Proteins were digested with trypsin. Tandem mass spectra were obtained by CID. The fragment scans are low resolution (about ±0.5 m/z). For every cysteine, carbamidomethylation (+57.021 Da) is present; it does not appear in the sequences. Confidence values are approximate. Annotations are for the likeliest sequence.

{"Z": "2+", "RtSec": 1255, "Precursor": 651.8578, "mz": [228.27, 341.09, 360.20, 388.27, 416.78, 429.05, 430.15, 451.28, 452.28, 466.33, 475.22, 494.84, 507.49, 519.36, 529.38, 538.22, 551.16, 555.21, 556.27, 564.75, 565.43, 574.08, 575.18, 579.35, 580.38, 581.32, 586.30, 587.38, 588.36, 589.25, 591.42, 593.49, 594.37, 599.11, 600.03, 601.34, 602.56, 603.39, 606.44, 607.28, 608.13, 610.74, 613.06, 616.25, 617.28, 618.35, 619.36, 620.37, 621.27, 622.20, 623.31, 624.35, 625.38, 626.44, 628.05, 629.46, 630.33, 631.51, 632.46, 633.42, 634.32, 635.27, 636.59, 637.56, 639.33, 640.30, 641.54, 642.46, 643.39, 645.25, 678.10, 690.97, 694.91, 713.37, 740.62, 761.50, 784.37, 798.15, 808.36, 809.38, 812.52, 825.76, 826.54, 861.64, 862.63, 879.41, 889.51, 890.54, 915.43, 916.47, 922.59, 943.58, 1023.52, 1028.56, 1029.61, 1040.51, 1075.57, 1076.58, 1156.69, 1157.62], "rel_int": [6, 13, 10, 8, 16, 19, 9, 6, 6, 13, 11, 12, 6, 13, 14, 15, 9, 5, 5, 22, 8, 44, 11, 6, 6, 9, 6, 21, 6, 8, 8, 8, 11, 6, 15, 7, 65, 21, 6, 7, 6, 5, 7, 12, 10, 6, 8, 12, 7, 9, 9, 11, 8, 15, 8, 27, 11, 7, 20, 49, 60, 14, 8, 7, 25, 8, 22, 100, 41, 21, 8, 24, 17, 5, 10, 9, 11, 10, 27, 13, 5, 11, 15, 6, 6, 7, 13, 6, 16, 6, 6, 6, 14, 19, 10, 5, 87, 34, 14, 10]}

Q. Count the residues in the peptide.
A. 11 residues long.

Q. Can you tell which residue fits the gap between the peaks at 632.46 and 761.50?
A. Gap of 129.04 observed, consistent with residue mass 129.04 for glutamate (E).

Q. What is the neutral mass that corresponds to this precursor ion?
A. The neutral mass is 1301.701 Da, from (m/z − 1.00728) × 2.

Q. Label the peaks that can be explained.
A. y3 (388.27), y4 (519.36), y5 (632.46), y6 (761.50), y7 (889.51), y9 (1075.57), y10²⁺ (602.56), b2 (228.27), b7 (784.37), b8 (915.43), b9 (1028.56), b10 (1156.69), precursor-H2O²⁺ (642.46), y7 M+1 (890.54), b8 M+1 (916.47), b9 M+1 (1029.61), y9 M+1 (1076.58), b10 M+1 (1157.62)

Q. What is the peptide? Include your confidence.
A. VKGEQELMIQK
Estimated confidence: almost certain

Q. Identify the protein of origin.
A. Intraflagellar transport particle protein IFT20 (IFT20, Q8LLV9), residues 114 to 124.

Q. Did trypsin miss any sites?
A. 1 missed, following K2.